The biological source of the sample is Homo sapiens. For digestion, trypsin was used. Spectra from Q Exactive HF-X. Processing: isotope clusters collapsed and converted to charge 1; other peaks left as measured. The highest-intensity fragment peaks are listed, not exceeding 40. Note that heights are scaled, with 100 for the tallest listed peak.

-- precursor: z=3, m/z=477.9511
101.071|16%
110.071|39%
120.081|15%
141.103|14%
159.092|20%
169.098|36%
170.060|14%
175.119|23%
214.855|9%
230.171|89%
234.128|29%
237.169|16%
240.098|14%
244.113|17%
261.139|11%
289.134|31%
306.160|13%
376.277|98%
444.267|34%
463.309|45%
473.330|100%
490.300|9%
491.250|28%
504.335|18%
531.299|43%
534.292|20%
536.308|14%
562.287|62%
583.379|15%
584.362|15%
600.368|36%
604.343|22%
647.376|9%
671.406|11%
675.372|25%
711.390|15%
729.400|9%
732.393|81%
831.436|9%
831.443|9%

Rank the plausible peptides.
(tmt)-TC(cam)ALGVQPK(tmt) (prob. 99%)

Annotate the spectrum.
376.28 -> y1, 473.33 -> y2, 237.17 -> y2^2, 491.25 -> b2, 562.29 -> b3, 675.37 -> b4, 732.39 -> b5, 583.38 -> y3-H2O, 584.36 -> y3-NH3, 534.29 -> a3, 647.38 -> a4, 101.07 -> imm(Q), 230.17 -> intact tag

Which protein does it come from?
Protein Jade-1 (JADE1, Q6IE81), residues 249 to 257; number of other genes with the same peptide: 1.

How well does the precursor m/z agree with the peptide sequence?
The deviation from the calculated m/z of 477.9513 is -0.4 ppm.

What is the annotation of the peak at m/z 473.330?
m/z 473.330 is due to y2, that is, the last 2 residues (PK), charge 1+.

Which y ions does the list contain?
y1 and y2.